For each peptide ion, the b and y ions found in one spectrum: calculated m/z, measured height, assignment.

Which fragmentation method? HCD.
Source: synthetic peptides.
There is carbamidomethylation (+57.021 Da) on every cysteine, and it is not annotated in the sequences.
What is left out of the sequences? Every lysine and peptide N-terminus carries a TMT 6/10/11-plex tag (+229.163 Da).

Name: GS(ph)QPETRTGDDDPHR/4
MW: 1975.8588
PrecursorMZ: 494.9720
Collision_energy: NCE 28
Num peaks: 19
156.593 2 y2(2+)
175.119 7 y1
205.119 100 y3(2+)
262.632 5 y4(2+)
312.178 15 y2
320.146 7 y5(2+)
390.515 3 y10(3+)
409.231 22 y3
454.190 3 b2
465.880 27 y12(3+)
524.258 3 y4
582.249 3 b3
585.268 11 y10(2+)
649.790 8 y11(2+)
669.798 8 b10(2+)
698.316 17 y12(2+)
727.312 17 b11(2+)
784.825 40 b12(2+)
808.344 1 b5

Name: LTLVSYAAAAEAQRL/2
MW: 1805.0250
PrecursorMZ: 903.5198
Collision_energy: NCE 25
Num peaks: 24
288.203 7 y2
343.254 100 b1
416.262 5 y3
444.302 56 b2
487.299 55 y4
557.386 70 b3
616.341 10 y5
656.454 79 b4
687.378 16 y6
743.486 29 b5
758.416 14 y7
829.453 20 y8
837.972 5 b14(2+)
900.490 25 y9
977.587 15 b7
1048.624 10 b8
1063.553 11 y10
1119.661 10 b9
1150.585 33 y11
1190.698 6 b10
1249.654 18 y12
1319.741 12 b11
1362.738 6 y13
1463.785 8 y14

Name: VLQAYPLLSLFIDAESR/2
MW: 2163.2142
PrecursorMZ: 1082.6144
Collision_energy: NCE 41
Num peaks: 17
175.119 43 y1
262.151 53 y2
329.239 100 b1
442.323 65 b2
462.231 69 y4
570.381 97 b3
577.258 6 y5
641.418 56 b4
690.342 5 y6
804.482 36 b5
837.410 9 y7
950.494 4 y8
1014.619 5 b7
1037.526 7 y9
1360.747 11 y12
1523.810 3 y13
1594.848 4 y14

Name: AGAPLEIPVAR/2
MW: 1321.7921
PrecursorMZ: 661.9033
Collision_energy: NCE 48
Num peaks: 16
175.119 67 y1
246.156 15 y2
301.207 29 b1
345.224 3 y3
358.229 58 b2
429.266 100 b3
442.277 39 y4
526.319 10 b4
555.361 39 y5
639.403 41 b5
684.404 5 y6
768.445 61 b6
797.488 3 y7
881.529 8 b7
894.541 13 y8
1022.599 7 y10